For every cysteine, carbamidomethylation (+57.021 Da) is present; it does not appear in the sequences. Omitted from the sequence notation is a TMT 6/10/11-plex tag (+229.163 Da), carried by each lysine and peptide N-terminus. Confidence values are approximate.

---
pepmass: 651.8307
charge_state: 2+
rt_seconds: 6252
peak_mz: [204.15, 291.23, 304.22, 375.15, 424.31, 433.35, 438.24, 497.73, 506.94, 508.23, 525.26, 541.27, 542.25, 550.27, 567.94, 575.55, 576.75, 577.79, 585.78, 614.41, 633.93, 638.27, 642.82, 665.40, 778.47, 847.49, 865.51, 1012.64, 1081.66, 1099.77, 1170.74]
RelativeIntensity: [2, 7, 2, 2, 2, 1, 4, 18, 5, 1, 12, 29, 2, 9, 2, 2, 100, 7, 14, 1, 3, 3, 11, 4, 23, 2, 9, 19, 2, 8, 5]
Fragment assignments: 204.15 y2 +AN; 291.23 y3 +S; 438.24 y4 +F; 525.26 y5 +S; 638.27 y6 +I; 665.40 b4; 778.47 b5 +I; 865.51 b6 +S; 1012.64 b7 +F; 1099.77 b8 +S; 1170.74 b9 +A; 508.23 y5-NH3; 847.49 b6-H2O; 1081.66 b8-H2O; 642.82 prec-H2O^2
Shortlist:
1. TGNYISFSAN (firm, 99%)
Formula: C55[13C]4H88N13[15N]O19; Theoretical neutral mass: 1301.6455 Da; Share of listed intensity explained: 36%; Cleavages seen: 6 of 9; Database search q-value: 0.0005; Source protein: Dipeptidyl-peptidase 4 (PAPYR_119, A0ABQ8UZB7); Protein positions: 135-144; Precursor neutral mass: 1301.647 Da; Termini: one end was not made by the enzyme; Residues whose order the peaks leave open: T1-Y4

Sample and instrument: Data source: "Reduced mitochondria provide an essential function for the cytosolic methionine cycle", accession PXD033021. Sample source (organism): Paratrimastix pyriformis. Conditions of this sample: material: cells; tmt channels: differential centrifugation subcellular fractions (LOPIT). The protein sample was treated with trypsin for digestion. Measured on Orbitrap Fusion (CID). MS2 resolution: low (0.5 m/z tolerance).